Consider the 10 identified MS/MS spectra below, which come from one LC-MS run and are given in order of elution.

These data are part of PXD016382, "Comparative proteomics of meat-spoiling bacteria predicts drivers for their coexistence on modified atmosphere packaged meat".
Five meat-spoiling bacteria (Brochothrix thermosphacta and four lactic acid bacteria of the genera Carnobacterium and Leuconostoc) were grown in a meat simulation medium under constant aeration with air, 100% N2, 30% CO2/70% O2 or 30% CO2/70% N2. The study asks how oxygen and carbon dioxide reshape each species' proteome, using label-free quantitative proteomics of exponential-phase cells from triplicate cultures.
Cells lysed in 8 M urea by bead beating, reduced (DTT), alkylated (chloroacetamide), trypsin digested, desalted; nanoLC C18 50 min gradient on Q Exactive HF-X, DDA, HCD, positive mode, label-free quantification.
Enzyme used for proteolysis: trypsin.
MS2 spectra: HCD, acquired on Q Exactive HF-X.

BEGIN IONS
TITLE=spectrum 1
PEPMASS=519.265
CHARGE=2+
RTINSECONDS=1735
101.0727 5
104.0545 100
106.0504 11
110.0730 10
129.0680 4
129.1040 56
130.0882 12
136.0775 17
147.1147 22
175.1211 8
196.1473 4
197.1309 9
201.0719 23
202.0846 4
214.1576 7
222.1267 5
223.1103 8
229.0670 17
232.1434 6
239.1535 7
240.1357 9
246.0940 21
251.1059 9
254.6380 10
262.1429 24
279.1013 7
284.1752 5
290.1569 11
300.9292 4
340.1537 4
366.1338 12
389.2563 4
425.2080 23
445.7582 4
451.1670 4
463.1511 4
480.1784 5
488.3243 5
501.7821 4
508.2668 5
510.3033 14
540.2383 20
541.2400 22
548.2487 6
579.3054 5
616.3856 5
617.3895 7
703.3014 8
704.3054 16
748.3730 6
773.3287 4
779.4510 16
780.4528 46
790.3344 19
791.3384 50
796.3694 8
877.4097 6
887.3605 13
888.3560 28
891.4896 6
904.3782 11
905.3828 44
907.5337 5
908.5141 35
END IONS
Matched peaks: a1 101.0727; imm H 110.0730; y1-NH3 130.0882; imm Y 136.0775; y1 147.1147; a2 214.1576; y2 284.1752; b3-NH3 340.1537; y6 796.3694
Match: QIDAYYHK
ID confidence: fairly high, 90%
Calculated mass: 1036.4978 Da

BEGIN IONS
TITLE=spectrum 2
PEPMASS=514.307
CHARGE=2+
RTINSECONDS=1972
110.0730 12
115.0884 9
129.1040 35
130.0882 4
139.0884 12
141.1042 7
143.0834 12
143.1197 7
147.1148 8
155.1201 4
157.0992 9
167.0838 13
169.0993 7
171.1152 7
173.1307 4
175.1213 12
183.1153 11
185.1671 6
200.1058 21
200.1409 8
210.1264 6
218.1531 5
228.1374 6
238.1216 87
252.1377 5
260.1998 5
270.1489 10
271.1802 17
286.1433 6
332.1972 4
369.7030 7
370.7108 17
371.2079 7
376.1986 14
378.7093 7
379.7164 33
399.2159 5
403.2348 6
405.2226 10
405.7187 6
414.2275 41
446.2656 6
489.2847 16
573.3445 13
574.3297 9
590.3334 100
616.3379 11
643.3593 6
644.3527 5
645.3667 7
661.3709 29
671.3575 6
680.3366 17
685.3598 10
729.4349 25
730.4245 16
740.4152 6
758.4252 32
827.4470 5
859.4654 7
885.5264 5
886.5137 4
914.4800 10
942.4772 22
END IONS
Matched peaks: a2 115.0884; y1-H2O 129.1040; y1-NH3 130.0882; b2 143.0834; y1 147.1148; b3 200.1058; y2-H2O 200.1409; y2 218.1531; y3 332.1972; y4 403.2348; y6 573.3445; y8 729.4349; y10 885.5264
Match: AAGVGVAVANAK
ID confidence: fairly high, 90%
Calculated mass: 1026.5822 Da
Apparently also in the isolation window: VADVAAEVQK [z=2] - b2 171.1152; b3 286.1433; y5 574.3297; y6 645.3667; y8 859.4654

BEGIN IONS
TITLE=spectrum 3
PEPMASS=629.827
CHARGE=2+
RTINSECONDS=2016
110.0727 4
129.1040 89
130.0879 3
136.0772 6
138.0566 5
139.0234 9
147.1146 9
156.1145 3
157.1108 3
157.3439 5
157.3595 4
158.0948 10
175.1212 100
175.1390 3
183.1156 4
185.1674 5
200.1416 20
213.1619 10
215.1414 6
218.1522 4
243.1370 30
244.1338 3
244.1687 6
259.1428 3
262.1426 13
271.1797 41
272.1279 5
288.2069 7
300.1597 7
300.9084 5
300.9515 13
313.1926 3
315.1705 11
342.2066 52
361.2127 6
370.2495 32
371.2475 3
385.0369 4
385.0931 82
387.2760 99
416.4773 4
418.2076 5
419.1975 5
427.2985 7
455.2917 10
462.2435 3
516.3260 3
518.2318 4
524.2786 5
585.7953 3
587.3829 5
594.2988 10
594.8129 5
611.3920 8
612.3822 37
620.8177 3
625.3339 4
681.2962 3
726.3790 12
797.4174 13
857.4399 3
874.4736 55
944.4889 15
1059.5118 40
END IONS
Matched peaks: y1-H2O 129.1040; y1-NH3 130.0879; imm Y 136.0772; y1 147.1146; b2-NH3 183.1156; b2 200.1416; y2-H2O 244.1338; y2 262.1426; b3 315.1705; y3 361.2127; b4 462.2435; y4 524.2786; y10-NH3 2+ 585.7953; precursor-H2O 2+ 620.8177; y5 625.3339; y6 726.3790; y7 797.4174; y8 944.4889; y9 1059.5118
Match: AKDFATTYVDK
ID confidence: high, 99%
Calculated mass: 1257.6241 Da

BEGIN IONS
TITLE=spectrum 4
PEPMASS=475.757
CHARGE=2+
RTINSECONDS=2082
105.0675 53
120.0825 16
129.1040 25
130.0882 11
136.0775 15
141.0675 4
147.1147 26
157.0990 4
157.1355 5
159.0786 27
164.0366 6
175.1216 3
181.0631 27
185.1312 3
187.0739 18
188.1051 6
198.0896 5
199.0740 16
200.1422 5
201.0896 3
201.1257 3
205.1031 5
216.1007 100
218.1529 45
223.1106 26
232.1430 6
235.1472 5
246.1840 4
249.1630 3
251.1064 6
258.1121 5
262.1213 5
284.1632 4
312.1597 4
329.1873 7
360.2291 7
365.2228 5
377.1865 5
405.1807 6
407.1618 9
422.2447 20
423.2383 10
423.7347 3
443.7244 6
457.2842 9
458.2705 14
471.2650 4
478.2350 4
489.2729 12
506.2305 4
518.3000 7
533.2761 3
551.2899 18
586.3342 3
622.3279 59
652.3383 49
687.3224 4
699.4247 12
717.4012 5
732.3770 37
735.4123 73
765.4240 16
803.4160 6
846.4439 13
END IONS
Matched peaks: imm F 120.0825; y1-H2O 129.1040; y1-NH3 130.0882; y1 147.1147; internal IA-CO 157.1355; internal EG-CO 159.0786; internal IA 185.1312; internal EG 187.0739; a2 188.1051; b2-H2O 198.0896; b2-NH3 199.0740; y2-H2O 200.1422; internal AE 201.0896; y2-NH3 201.1257; b2 216.1007; y2 218.1529; internal AEG 258.1121; b3-NH3 312.1597; b3 329.1873; y3 365.2228; internal AEGF 405.1807; y4 422.2447; y8-H2O 2+ 423.2383; y5-H2O 533.2761; y5 551.2899; y6 622.3279; y7-H2O 717.4012; y7 735.4123; y8-NH3 846.4439
Match: SQIAEGFAK
ID confidence: high, 99%
Calculated mass: 949.4869 Da

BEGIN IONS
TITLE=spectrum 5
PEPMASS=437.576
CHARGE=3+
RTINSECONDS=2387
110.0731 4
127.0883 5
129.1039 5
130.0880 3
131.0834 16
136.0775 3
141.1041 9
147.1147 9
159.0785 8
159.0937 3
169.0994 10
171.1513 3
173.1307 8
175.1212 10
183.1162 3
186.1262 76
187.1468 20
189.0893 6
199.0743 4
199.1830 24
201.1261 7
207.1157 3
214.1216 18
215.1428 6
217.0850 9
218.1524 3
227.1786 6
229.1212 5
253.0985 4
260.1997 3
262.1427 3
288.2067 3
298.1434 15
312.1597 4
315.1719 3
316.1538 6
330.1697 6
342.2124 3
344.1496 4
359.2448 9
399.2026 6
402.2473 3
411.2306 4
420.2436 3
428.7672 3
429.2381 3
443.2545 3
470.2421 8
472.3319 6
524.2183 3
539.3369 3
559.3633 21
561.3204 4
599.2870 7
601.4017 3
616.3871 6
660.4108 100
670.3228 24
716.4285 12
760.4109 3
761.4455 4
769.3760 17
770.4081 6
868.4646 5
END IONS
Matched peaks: imm H 110.0731; y1-H2O 129.1039; y1-NH3 130.0880; y1 147.1147; a2 199.1830; b2 227.1786; y2 262.1427; y3 399.2026; b4 443.2545; y4 470.2421; y5 599.2870; y6 670.3228; y8 868.4646
Match: LLDTVVAEAHDK
ID confidence: high, 99%
Calculated mass: 1309.6878 Da

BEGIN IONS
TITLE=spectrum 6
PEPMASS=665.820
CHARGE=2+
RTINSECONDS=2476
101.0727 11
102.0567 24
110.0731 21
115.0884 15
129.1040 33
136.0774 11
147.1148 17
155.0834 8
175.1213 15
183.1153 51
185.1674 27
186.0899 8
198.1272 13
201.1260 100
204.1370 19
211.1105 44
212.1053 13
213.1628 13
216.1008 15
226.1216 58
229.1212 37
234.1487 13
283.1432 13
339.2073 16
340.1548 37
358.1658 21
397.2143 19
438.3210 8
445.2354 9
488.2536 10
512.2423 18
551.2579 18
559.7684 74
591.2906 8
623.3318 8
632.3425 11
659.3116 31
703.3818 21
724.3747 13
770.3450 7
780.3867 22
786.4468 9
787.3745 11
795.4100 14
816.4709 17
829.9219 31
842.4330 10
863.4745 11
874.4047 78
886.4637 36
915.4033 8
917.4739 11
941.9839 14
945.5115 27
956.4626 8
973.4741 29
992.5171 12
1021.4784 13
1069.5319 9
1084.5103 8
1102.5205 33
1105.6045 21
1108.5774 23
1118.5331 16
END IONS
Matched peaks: imm Q 101.0727; a1 102.0567; y1-H2O 129.1040; imm Y 136.0774; y1 147.1148; a2 201.1260; b2-H2O 211.1105; b2 229.1212; y2 234.1487; b3-H2O 340.1548; b3 358.1658; y3 397.2143; y4 512.2423; y5 659.3116; y6-NH3 770.3450; y6 787.3745; y7 874.4047; y8 973.4741; y9-H2O 1084.5103; y9 1102.5205
Match: EVEVSQFDYSK
ID confidence: high, 99%
Calculated mass: 1329.6089 Da

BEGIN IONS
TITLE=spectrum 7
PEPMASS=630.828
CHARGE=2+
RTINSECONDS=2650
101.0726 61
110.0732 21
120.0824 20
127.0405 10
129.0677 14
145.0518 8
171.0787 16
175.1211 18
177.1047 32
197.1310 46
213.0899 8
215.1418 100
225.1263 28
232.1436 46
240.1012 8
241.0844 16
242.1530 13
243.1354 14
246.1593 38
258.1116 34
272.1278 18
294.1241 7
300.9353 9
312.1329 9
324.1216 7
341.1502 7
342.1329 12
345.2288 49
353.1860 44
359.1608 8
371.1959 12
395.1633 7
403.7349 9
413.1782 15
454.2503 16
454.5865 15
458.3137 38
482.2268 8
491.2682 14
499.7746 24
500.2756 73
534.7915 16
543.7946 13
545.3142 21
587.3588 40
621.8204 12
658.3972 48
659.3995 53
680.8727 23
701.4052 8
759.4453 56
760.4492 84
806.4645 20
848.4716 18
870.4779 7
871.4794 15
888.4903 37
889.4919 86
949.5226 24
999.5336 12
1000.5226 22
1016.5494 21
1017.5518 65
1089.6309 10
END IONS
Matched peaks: imm H 110.0732; imm F 120.0824; y1 175.1211; y2 246.1593; b3-H2O 294.1241; b3 312.1329; b4 413.1782; y9-H2O 2+ 534.7915; y9 2+ 543.7946; y5 587.3588; precursor-H2O 2+ 621.8204; y6 701.4052; y7 848.4716; y8 949.5226
Match: SSHTFNLLDAR
ID confidence: high, 99%
Calculated mass: 1259.6258 Da
Apparently also in the isolation window: EIQETAEILGR [z=2] - y2 232.1436; b2 243.1354; y3 345.2288; b3 371.1959; y4 458.3137; y6 658.3972; y7 759.4453; y8 888.4903; y9 1016.5494

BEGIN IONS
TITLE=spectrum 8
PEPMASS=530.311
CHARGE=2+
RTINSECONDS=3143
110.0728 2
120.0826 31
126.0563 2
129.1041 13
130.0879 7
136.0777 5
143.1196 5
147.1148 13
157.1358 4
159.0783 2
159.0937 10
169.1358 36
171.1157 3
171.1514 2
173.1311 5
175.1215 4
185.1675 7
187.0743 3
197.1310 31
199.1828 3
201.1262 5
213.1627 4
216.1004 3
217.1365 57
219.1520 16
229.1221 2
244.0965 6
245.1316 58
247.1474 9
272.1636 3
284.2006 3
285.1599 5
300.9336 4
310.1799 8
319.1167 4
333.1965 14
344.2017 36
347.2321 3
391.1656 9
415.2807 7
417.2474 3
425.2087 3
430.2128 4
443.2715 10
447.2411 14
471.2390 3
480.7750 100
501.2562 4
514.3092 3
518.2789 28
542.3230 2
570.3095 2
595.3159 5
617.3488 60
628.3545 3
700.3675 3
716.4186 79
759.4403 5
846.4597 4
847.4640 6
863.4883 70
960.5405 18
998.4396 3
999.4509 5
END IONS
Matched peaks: imm F 120.0826; y1-H2O 129.1041; y1-NH3 130.0879; internal VA-CO 143.1196; y1 147.1148; imm W 159.0937; a2 169.1358; internal VA 171.1157; b2 197.1310; internal PF-CO 217.1365; internal FV-CO 219.1520; internal PF 245.1316; internal FV 247.1474; internal VAN 285.1599; y2 333.1965; b3 344.2017; y3-NH3 430.2128; b4 443.2715; y3 447.2411; internal VANW 471.2390; y8 2+ 480.7750; y4-NH3 501.2562; internal PFVVA 514.3092; y4 518.2789; y5 617.3488; internal PFVVAN 628.3545; y6 716.4186; y7-NH3 846.4597; y7 863.4883; y8 960.5405
Match: VPFVVANWK
ID confidence: high, 99%
Calculated mass: 1058.5913 Da

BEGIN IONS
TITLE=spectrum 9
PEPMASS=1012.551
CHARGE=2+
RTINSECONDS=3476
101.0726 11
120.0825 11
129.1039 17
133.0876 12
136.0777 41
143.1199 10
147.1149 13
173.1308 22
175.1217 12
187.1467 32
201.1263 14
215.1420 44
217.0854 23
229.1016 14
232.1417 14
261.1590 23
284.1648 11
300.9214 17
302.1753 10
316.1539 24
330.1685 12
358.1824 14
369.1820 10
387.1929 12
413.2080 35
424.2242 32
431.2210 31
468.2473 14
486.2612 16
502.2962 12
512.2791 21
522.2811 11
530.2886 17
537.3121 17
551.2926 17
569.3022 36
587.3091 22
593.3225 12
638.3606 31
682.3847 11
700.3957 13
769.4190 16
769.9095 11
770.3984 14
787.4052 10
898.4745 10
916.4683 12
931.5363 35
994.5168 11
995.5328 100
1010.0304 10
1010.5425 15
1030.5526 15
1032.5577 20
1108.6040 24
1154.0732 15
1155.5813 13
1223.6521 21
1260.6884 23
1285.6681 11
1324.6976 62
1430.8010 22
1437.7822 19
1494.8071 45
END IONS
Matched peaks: y1-H2O 129.1039; imm Y 136.0777; y1 147.1149; internal LS-CO 173.1308; a2 187.1467; internal LS 201.1263; b2 215.1420; internal SE 217.0854; y2 261.1590; b3-H2O 284.1648; b3 302.1753; internal SEV 316.1539; internal LSE 330.1685; internal IPM(+15.99) 358.1824; internal GITD 387.1929; b4-H2O 413.2080; y3 424.2242; b4 431.2210; a5 502.2962; b5-H2O 512.2791; b5 530.2886; y4 537.3121; b6-H2O 569.3022; b6 587.3091; y5 638.3606; b7-H2O 682.3847; b7 700.3957; y7 898.4745; b9 916.4683; y8-CH4SO 931.5363; y8 995.5328; y10 1223.6521; y11 1324.6976; y13-CH4SO 1430.8010; y12 1437.7822; y13 1494.8071
Match: TLSEVGITDIPM(+15.99)ITIYNK
ID confidence: high, 99%
Calculated mass: 2023.0547 Da

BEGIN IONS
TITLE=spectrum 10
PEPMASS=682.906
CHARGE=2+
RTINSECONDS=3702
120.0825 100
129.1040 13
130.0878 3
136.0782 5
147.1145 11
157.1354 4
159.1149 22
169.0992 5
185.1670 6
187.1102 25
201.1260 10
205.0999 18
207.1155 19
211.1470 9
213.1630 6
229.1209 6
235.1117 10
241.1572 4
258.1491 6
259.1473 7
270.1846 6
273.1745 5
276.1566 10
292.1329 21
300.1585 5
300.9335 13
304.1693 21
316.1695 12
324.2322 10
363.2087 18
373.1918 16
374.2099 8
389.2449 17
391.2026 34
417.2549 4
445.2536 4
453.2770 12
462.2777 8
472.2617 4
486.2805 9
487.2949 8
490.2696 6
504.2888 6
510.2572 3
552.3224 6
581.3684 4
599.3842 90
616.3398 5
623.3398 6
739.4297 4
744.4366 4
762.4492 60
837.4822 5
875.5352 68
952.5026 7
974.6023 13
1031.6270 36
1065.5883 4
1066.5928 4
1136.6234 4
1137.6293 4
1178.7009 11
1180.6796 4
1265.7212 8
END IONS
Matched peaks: imm F 120.0825; y1-H2O 129.1040; y1-NH3 130.0878; imm Y 136.0782; y1 147.1145; a2 159.1149; b2-H2O 169.0992; internal VL-CO 185.1670; b2 187.1102; internal FG 205.0999; internal SF-CO 207.1155; internal PL 211.1470; internal VL 213.1630; internal SF 235.1117; y2-H2O 258.1491; internal GVL 270.1846; y2 276.1566; internal SFG 292.1329; internal FGV 304.1693; b3-H2O 316.1695; internal PLL 324.2322; a4 363.2087; b4-H2O 373.1918; internal LYP 374.2099; y3 389.2449; b4 391.2026; internal FGVL 417.2549; internal PLLE 453.2770; a5 462.2777; b5-H2O 472.2617; internal LYPL 487.2949; b5 490.2696; y5-H2O 581.3684; y5 599.3842; y6-H2O 744.4366; y6 762.4492; y7 875.5352; y8 974.6023; y9 1031.6270; y10 1178.7009; y11 1265.7212
Match: VSFGVLYPLLEK
ID confidence: high, 99%
Calculated mass: 1363.7751 Da